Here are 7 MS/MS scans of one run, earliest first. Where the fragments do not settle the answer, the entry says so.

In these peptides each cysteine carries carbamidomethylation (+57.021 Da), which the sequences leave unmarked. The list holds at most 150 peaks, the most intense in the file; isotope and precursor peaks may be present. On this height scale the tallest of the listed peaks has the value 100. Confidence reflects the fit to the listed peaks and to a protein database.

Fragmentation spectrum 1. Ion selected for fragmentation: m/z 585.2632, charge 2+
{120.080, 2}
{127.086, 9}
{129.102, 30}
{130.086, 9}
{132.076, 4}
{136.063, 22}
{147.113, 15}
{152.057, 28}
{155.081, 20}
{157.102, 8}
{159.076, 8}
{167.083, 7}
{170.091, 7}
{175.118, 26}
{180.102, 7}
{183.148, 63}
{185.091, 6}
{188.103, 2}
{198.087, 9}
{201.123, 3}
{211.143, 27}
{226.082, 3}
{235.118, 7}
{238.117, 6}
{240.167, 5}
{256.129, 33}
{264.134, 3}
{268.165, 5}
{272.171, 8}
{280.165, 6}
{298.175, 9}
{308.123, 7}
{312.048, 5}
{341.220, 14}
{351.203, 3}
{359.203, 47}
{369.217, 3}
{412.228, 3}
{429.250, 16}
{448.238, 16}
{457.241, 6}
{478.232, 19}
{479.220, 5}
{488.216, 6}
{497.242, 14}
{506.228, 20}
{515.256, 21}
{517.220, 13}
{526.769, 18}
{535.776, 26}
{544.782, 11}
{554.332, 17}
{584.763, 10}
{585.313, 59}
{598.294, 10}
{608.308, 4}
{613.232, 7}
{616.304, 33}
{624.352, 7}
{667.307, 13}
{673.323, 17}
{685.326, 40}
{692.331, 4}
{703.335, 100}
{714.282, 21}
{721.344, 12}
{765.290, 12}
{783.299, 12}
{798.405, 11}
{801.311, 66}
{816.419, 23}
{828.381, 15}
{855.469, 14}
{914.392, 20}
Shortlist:
#1 TGPLSTSS(+79.97)PSR, probability 80%
#2 TGPLSTS(+79.97)SPSR, probability 20%
Source protein: Structure-specific endonuclease subunit SLX4 (SLX4, Q8IY92)
Residues: 1446-1456
Peak annotations for the first candidate: 127.086 (internal GP-CO); 155.081 (internal GP); 159.076 (b_2); 167.083 (internal PS-H2O); 175.118 (y_1); 183.148 (internal PL-CO); 185.091 (internal PS); 201.123 (internal LS); 211.143 (internal PL); 238.117 (b_3-H2O); 256.129 (b_3); 268.165 (internal GPL); 280.165 (internal PLS-H2O); 298.175 (internal PLS); 351.203 (b_4-H2O); 359.203 (y_3); 457.241 (y_9-H3PO4++); 506.228 (y_9++); 515.256 (y_5-H3PO4); 613.232 (y_5); 616.304 (y_6-H3PO4); 703.335 (y_7-H3PO4); 714.282 (y_6); 783.299 (y_7-H2O); 801.311 (y_7); 816.419 (y_8-H3PO4); 914.392 (y_8)

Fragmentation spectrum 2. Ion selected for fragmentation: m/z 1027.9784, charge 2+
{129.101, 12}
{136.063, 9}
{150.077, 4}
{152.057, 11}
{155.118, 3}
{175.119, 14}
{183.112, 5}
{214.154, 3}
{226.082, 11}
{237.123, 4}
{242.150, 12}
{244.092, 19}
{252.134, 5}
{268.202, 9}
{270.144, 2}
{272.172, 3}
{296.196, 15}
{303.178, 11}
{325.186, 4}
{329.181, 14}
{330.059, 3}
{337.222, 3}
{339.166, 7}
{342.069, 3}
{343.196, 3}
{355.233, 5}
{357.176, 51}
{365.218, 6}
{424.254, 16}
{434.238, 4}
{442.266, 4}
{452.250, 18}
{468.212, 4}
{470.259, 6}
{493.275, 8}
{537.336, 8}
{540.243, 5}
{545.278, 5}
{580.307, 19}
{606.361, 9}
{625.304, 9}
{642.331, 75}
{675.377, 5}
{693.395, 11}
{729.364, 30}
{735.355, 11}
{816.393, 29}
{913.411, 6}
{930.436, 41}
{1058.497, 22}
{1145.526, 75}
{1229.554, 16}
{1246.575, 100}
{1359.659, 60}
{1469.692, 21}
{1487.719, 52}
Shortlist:
#1 SSS(+79.97)LIQLTSQNSSPNQQR, probability 65%
#2 S(+79.97)SSLIQLTSQNSSPNQQR, probability 25%
#3 SS(+79.97)SLIQLTSQNSSPNQQR, probability 5%
Source protein: Cleavage and polyadenylation specificity factor subunit 4 (CPSF4, O95639)
Residues: 200-217
Peak annotations for the first candidate: 175.119 (y_1); 214.154 (internal IQ-CO); 242.150 (internal IQ); 244.092 (b_3-H3PO4); 303.178 (y_2); 325.186 (internal QLT-H2O); 342.069 (b_3); 343.196 (internal QLT); 355.233 (internal LIQ); 357.176 (b_4-H3PO4); 470.259 (b_5-H3PO4); 545.278 (y_4); 625.304 (y_5-NH3); 642.331 (y_5); 729.364 (y_6); 735.355 (y_13-H2O++); 816.393 (y_7); 913.411 (y_8-NH3); 930.436 (y_8); 1058.497 (y_9); 1145.526 (y_10); 1229.554 (y_11-NH3); 1246.575 (y_11); 1359.659 (y_12); 1487.719 (y_13)

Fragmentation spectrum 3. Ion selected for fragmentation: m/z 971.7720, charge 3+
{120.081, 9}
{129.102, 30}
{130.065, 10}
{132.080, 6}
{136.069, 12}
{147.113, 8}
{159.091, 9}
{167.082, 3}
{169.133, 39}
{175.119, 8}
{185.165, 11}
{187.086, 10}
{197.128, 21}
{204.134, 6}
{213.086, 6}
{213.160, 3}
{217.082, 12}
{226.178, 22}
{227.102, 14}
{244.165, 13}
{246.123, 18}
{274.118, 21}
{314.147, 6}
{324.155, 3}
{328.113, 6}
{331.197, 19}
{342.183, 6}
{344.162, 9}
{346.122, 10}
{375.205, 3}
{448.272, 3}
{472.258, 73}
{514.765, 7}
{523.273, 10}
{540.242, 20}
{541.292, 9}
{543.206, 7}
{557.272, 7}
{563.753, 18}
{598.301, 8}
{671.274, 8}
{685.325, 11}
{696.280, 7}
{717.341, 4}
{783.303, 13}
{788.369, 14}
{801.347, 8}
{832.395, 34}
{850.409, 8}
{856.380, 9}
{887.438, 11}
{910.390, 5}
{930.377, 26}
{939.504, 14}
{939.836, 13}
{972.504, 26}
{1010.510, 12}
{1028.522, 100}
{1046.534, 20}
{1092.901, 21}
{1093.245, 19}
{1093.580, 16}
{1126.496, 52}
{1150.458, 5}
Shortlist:
#1 SWSEESLKPSDNEQGLPVFSGS(+79.97)PPMK, probability 90%
Modified residues: phosphorylation on S22
Precursor mass error: +0.1 ppm
Source protein: BCL-6 corepressor (BCOR, Q6W2J9)
Residues: 1269-1294
Peak annotations: 120.081 (imm. F); 129.102 (y_1-H2O); 147.113 (y_1); 159.091 (imm. W); 169.133 (internal PV-CO); 197.128 (internal PV); 217.082 (internal SE); 246.123 (a_2); 274.118 (b_2); 328.113 (internal SEE-H2O); 346.122 (internal SEE); 375.205 (y_3); 472.258 (y_4); 514.765 (y_10-H3PO4++); 543.206 (internal PSDNE); 563.753 (y_10++); 598.301 (y_6-H3PO4); 696.280 (y_6); 783.303 (y_7); 801.347 (b_7-H2O); 832.395 (y_8-H3PO4); 930.377 (y_8); 1028.522 (y_10-H3PO4); 1126.496 (y_10)

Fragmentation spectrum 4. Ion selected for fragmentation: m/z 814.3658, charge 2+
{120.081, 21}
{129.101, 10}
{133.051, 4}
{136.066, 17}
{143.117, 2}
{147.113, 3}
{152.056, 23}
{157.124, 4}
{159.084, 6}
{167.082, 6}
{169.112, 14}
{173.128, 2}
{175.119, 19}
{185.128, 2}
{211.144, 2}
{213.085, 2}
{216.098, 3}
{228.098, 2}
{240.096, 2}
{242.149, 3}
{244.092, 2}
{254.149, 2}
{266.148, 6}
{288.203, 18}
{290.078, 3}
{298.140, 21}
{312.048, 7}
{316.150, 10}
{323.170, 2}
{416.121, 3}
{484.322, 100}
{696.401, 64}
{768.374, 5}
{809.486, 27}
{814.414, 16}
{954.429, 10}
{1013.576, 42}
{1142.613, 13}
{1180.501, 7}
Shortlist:
#1 TGS(+79.97)CEGFLPDPVLR, probability 70%
#2 T(+79.97)GSCEGFLPDPVLR, probability 30%
Source protein: WD repeat-containing protein 90 (WDR90, Q96KV7)
Residues: 347-360
Peak annotations for the first candidate: 120.081 (imm. F); 175.119 (y_1); 211.144 (internal LP); 213.085 (internal PD); 228.098 (b_3-H3PO4); 288.203 (y_2); 290.078 (internal CE); 484.322 (y_4); 696.401 (y_6); 809.486 (y_7); 1013.576 (y_9); 1142.613 (y_10)

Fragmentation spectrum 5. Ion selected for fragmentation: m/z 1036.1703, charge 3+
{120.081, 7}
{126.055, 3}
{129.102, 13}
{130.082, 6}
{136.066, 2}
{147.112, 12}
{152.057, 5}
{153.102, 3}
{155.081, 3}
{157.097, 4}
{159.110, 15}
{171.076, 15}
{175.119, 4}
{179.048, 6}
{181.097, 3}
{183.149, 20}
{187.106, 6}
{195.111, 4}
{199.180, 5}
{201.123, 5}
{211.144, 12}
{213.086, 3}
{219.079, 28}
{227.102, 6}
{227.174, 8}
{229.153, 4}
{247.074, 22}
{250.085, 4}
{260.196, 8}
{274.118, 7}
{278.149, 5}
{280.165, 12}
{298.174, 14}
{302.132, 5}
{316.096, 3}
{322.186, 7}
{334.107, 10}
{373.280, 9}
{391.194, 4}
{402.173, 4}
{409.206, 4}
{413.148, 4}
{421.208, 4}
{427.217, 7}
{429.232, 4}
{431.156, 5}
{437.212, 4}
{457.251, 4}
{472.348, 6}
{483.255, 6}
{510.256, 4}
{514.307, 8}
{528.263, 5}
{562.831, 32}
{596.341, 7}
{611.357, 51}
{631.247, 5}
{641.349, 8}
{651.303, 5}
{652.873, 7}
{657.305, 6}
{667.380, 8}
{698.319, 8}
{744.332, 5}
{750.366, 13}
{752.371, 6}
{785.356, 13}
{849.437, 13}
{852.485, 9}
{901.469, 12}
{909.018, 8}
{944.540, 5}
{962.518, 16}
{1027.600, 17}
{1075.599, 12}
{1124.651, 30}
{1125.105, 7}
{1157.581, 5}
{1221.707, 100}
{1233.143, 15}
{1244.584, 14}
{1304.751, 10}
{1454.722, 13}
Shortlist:
#1 DMSPLSETEMALGKDVT(+79.97)PPPETEVVLIK, probability 99%
Modified residues: phosphorylation on T17
Precursor mass error: -0.4 ppm
Source protein: Microtubule-associated protein 4 (MAP4, P27816)
Residues: 505-532
Peak annotations: 129.102 (y_1-H2O); 147.112 (y_1); 183.149 (internal PL-CO); 195.111 (internal PP); 199.180 (internal LI-CO); 201.123 (internal LS); 211.144 (internal PL); 219.079 (a_2); 227.102 (internal PE); 227.174 (internal LI); 247.074 (b_2); 260.196 (y_2); 280.165 (internal SPL-H2O); 298.174 (internal SPL); 316.096 (b_3-H2O); 334.107 (b_3); 373.280 (y_3); 413.148 (b_4-H2O); 421.208 (internal PPPE); 427.217 (internal PLSE); 429.232 (internal TEVV); 431.156 (b_4); 472.348 (y_4); 514.307 (y_9++); 528.263 (internal PLSET); 562.831 (y_10++); 611.357 (y_11++); 652.873 (y_12-H3PO4++); 657.305 (internal PLSETE); 852.485 (y_16-H3PO4++); 901.469 (y_16++); 909.018 (y_17-H3PO4++); 944.540 (y_18-H3PO4++); 1027.600 (y_9); 1124.651 (y_10); 1125.105 (y_21-H3PO4++); 1221.707 (y_11); 1233.143 (y_23-H3PO4++); 1304.751 (y_12-H3PO4)

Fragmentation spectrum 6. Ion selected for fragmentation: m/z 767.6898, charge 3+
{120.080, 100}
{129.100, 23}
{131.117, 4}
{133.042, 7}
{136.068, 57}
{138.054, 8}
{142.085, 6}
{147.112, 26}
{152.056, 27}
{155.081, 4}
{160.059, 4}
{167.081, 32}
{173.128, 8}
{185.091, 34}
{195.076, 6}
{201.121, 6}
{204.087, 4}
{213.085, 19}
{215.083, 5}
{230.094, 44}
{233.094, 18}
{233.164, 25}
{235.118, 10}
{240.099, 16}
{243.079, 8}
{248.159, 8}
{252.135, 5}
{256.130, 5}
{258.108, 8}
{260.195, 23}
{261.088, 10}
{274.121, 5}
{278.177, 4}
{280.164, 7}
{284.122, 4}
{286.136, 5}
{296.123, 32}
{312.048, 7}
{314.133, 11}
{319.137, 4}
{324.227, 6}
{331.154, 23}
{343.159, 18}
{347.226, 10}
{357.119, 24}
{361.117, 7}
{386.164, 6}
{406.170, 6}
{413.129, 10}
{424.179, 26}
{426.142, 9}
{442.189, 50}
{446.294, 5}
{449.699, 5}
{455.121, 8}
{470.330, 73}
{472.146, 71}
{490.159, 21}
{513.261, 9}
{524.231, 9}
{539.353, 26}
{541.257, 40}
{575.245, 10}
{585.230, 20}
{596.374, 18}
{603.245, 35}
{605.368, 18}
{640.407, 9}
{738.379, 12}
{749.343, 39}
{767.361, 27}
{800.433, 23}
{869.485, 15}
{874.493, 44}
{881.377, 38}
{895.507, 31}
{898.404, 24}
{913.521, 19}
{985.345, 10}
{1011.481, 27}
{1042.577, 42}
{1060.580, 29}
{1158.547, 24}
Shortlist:
#1 EMNDLPDTQVFICTS(+79.97)PLLK, probability 95%
Modified residues: phosphorylation on S15
Precursor mass error: +0.3 ppm
Source protein: 5'(3')-deoxyribonucleotidase, cytosolic type (NT5C, Q8TCD5)
Residues: 86-104
Peak annotations: 120.080 (imm. F); 129.100 (y_1-H2O); 133.042 (imm. C(cam)); 147.112 (y_1); 185.091 (internal PD-CO); 213.085 (internal PD); 233.094 (a_2); 243.079 (b_2-H2O); 260.195 (y_2); 261.088 (b_2); 274.121 (internal IC); 296.123 (internal PDT-H2O); 314.133 (internal PDT); 324.227 (internal PLL); 343.159 (internal NDL); 357.119 (b_3-H2O); 361.117 (internal MND); 442.189 (internal PDTQ); 449.699 (y_7++); 470.330 (y_4); 472.146 (b_4-H2O); 490.159 (b_4); 539.353 (y_5-H3PO4); 541.257 (internal PDTQV); 575.245 (a_5); 585.230 (b_5-H2O); 603.245 (b_5); 640.407 (y_6-H3PO4); 738.379 (y_6); 800.433 (y_7-H3PO4); 881.377 (y_7-NH3); 898.404 (y_7); 913.521 (y_8-H3PO4); 1011.481 (y_8); 1060.580 (y_9-H3PO4); 1158.547 (y_9)

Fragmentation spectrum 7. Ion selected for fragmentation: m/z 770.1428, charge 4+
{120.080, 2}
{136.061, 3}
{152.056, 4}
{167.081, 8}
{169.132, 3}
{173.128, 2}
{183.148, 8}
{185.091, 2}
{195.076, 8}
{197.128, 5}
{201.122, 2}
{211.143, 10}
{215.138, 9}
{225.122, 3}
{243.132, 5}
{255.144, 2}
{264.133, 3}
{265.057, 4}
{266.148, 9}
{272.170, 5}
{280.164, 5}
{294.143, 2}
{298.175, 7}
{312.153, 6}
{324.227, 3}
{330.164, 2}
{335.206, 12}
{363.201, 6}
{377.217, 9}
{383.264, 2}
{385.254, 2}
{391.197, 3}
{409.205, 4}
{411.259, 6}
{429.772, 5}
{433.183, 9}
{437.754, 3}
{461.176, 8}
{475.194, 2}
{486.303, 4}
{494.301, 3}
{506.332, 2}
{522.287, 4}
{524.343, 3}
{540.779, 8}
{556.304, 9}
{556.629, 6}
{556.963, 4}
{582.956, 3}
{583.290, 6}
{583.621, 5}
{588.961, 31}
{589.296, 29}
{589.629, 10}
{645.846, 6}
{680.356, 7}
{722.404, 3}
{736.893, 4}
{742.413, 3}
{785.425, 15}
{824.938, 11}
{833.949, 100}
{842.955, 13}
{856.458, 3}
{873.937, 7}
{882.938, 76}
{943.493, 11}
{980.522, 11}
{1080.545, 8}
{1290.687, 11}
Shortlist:
#1 ELSPLISLPS(+79.97)PVPPLS(+79.97)PIHSNQQTLPR, probability 55%
#2 ELSPLIS(+79.97)LPSPVPPLS(+79.97)PIHSNQQTLPR, probability 30%
#3 ELS(+79.97)PLISLPSPVPPLS(+79.97)PIHSNQQTLPR, probability 10%
Source protein: AF4/FMR2 family member 1 (AFF1, P51825)
Residues: 197-223
Peak annotations for the first candidate: 167.081 (internal SP-H2O); 169.132 (internal PV-CO); 173.128 (internal LS-CO); 183.148 (internal PL-CO); 185.091 (internal SP); 197.128 (internal PV); 201.122 (internal LS); 211.143 (internal PL); 215.138 (a_2); 225.122 (b_2-H2O); 243.132 (b_2); 255.144 (y_2-NH3); 265.057 (internal PS(+79.97)); 272.170 (y_2); 280.164 (internal LSP-H2O); 298.175 (internal LSP); 312.153 (b_3-H2O); 324.227 (internal PLI); 330.164 (b_3); 363.201 (y_6-NH3++); 385.254 (y_3); 409.205 (b_4-H2O); 411.259 (internal LSPL); 461.176 (internal PS(+79.97)PV); 475.194 (internal LPS(+79.97)P); 486.303 (y_4); 522.287 (b_5-H2O); 524.343 (internal PLISL); 540.779 (y_9++); 588.961 (y_15+++); 589.296 (y_15+++ isotope); 589.629 (y_15+++ 2nd isotope); 645.846 (y_11++); 680.356 (y_12-H3PO4++); 722.404 (b_7-H2O); 736.893 (y_13-H3PO4++); 742.413 (y_6); 785.425 (y_14-H3PO4++); 833.949 (y_15-H3PO4++); 856.458 (y_7); 873.937 (y_15-H2O++); 882.938 (y_15++); 943.493 (y_8); 1080.545 (y_9); 1290.687 (y_11)

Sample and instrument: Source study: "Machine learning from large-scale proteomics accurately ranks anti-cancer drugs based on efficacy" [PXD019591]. The sample was prepared from Homo sapiens. Conditions of this sample: material: cancer cell line. Protease: trypsin. Data were collected on Q Exactive Plus.